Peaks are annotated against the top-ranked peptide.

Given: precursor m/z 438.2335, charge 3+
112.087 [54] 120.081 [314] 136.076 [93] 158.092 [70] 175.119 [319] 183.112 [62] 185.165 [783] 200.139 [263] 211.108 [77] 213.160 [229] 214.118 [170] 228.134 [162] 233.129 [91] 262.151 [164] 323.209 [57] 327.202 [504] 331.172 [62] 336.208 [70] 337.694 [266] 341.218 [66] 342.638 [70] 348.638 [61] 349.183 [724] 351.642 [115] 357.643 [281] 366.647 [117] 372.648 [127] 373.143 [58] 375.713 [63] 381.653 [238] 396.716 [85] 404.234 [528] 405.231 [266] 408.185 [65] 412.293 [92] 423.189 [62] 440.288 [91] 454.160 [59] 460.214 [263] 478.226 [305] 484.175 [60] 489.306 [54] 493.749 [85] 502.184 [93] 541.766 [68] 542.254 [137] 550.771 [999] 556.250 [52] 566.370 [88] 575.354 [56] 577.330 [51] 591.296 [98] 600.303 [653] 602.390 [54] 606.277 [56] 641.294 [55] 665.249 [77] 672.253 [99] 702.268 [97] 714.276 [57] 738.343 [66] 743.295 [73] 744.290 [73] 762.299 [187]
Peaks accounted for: none
Shortlist: unassigned

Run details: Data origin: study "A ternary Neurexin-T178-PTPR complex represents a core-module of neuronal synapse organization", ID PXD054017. The study's record names Mus musculus and Rattus norvegicus. Recorded for this sample: genotype: T178B knockdown (shRNA); treatment: affinity purification with anti-PTPRS; method: Q Exactive HF-X, HCD top25. The protease here was trypsin.